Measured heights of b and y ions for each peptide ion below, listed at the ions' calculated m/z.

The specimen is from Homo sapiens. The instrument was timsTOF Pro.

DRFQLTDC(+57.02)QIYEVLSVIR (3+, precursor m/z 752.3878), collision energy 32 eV
(288.203, 3950)(y2) (381.201, 2686)(b6²⁺) (387.271, 2654)(y3) (438.714, 4907)(b7²⁺) (474.303, 4661)(y4) (489.785, 4104)(y8²⁺) (518.729, 2654)(b8²⁺) (547.262, 4722)(b4)
(582.759, 3550)(b9²⁺) (587.388, 10000)(y5) (639.301, 4167)(b10²⁺) (660.346, 1882)(b5) (686.456, 2284)(y6) (720.832, 5029)(b11²⁺) (761.394, 2654)(b6) (785.354, 2284)(b12²⁺)
(798.409, 2993)(y13²⁺) (815.499, 2346)(y7) (834.888, 5771)(b13²⁺) (876.421, 2222)(b7) (978.562, 4136)(y8) (1036.452, 1327)(b8) (1091.646, 1666)(y9) (1164.510, 3611)(b9)
(1277.594, 1852)(b10) (1440.658, 1204)(b11)

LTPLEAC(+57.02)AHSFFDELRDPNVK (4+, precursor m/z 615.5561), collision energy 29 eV
(246.181, 3613)(y2) (421.248, 8579)(y7²⁺) (457.277, 9873)(y4) (543.283, 10000)(y9²⁺) (616.817, 6128)(y10²⁺) (733.867, 6519)(y12²⁺) (802.397, 9224)(y13²⁺) (837.915, 8130)(y14²⁺)
(953.449, 9419)(y16²⁺) (1001.970, 2710)(b17²⁺) (1017.971, 5869)(y17²⁺) (1379.695, 581)(y11)

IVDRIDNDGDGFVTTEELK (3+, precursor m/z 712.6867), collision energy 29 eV
(360.692, 2412)(y6²⁺) (389.239, 2839)(y3) (410.227, 6421)(y7²⁺) (413.725, 3386)(b7²⁺) (471.238, 3152)(b8²⁺) (483.761, 2373)(y8²⁺) (484.288, 3813)(b4) (499.749, 2646)(b9²⁺)
(512.271, 3774)(y9²⁺) (518.282, 6655)(y4) (557.262, 7119)(b10²⁺) (569.785, 5098)(y10²⁺) (585.773, 7627)(b11²⁺) (597.372, 2725)(b5) (598.296, 3074)(y11²⁺) (619.330, 5796)(y5)
(659.307, 3113)(b12²⁺) (708.841, 3696)(b13²⁺) (712.399, 701)(b6) (720.377, 10000)(y6) (759.365, 4048)(b14²⁺) (809.889, 4280)(b15²⁺) (819.446, 4280)(y7) (826.442, 1089)(b7)
(874.410, 6851)(b16²⁺) (941.469, 2957)(b8) (962.450, 4863)(y17²⁺) (966.514, 2607)(y8) (998.490, 3462)(b9) (1011.984, 4084)(y18²⁺) (1023.536, 1750)(y9) (1113.517, 1635)(b10)
(1138.563, 2101)(y10) (1170.539, 3970)(b11) (1195.584, 1829)(y11) (1317.607, 2646)(b12)

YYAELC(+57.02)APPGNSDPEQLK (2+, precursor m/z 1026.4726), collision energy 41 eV
(260.197, 5415)(y2) (327.134, 4475)(b2) (398.171, 2155)(b3) (527.214, 2817)(b4) (614.351, 4253)(y5) (640.298, 7568)(b5) (729.378, 2155)(y6) (800.328, 5415)(b6)
(816.410, 4641)(y7) (871.365, 10000)(b7) (987.474, 4089)(y9) (1084.527, 5913)(y10) (1181.580, 7568)(y11) (1252.617, 3811)(y12) (1438.594, 2598)(b13)

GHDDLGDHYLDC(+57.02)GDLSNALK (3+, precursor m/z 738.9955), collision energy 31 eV
(260.197, 8174)(y2) (331.234, 8174)(y3) (424.170, 4175)(b8²⁺) (425.142, 8433)(b4) (445.277, 3999)(y4) (505.702, 6436)(b9²⁺) (532.309, 4434)(y5) (538.226, 782)(b5)
(562.244, 6782)(b10²⁺) (595.247, 6523)(b6) (603.295, 8608)(y11²⁺) (619.757, 6782)(b11²⁺) (645.393, 9565)(y6) (684.827, 1044)(y12²⁺) (699.773, 8608)(b12²⁺) (710.274, 7915)(b7)
(728.283, 10000)(b13²⁺) (785.797, 8696)(b14²⁺) (817.441, 782)(y8) (839.380, 9307)(y15²⁺) (847.333, 6260)(b8) (895.923, 6436)(y16²⁺) (942.876, 7480)(b17²⁺) (977.472, 5044)(y9)
(978.395, 6523)(b18²⁺) (1010.396, 870)(b9) (1010.949, 7480)(y18²⁺) (1092.499, 4521)(y10) (1205.583, 6089)(y11) (1368.646, 5391)(y12)

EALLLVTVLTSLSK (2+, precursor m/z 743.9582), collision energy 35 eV
(314.171, 10000)(b3) (347.229, 2837)(y3) (427.255, 3999)(b4) (434.261, 3303)(y4) (535.309, 2837)(y5) (540.339, 4373)(b5) (639.408, 3953)(b6) (648.393, 2791)(y6)
(740.455, 1442)(b7) (747.461, 3489)(y7) (848.509, 2651)(y8) (947.577, 3257)(y9) (1060.661, 2186)(y10) (1173.745, 3442)(y11)

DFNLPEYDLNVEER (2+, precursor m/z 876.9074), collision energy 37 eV
(263.103, 5000)(b2) (377.146, 6968)(b3) (433.204, 6753)(y3) (490.230, 10000)(b4) (532.273, 5161)(y4) (646.315, 3882)(y5) (716.325, 3669)(b6) (759.400, 5371)(y6)
(874.427, 5264)(y7) (879.388, 6011)(b7) (1037.490, 479)(y8) (1166.532, 2340)(y9) (1263.585, 2820)(y10)

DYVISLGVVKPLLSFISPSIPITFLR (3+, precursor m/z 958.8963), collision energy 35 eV
(491.250, 5039)(b4) (522.316, 10000)(y9²⁺) (565.832, 6221)(y10²⁺) (649.403, 4802)(y5) (746.456, 4961)(y6) (916.532, 7246)(b17²⁺) (1043.625, 7715)(y9) (1130.657, 3149)(y10)
(1243.741, 4646)(y11)

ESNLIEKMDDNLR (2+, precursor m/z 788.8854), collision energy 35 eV
(331.125, 6206)(b3) (444.209, 5864)(b4) (632.300, 10000)(y5) (686.336, 3706)(b6) (814.430, 7759)(b7) (1133.562, 5688)(y9) (1246.646, 5864)(y10)

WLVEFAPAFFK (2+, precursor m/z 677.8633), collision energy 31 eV
(294.181, 6250)(y2) (300.171, 10000)(b2) (609.340, 4861)(y5) (675.350, 6943)(b5) (680.377, 3958)(y6) (827.445, 2639)(y7) (956.488, 7778)(y8) (1055.556, 6460)(y9)

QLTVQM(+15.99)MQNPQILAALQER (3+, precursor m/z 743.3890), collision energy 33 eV
(304.162, 5630)(y2) (343.198, 452)(b3) (344.193, 2915)(y6²⁺) (432.220, 4170)(y3) (545.304, 3215)(y4) (569.833, 9849)(y10²⁺) (570.325, 4021)(b5) (616.341, 10000)(y5)
(687.378, 4875)(y6) (800.462, 5728)(y7) (848.400, 2161)(b7) (913.547, 3115)(y8) (976.459, 3567)(b8) (1041.605, 2712)(y9) (1090.502, 2010)(b9) (1138.658, 3315)(y10)
(1187.555, 1156)(b10)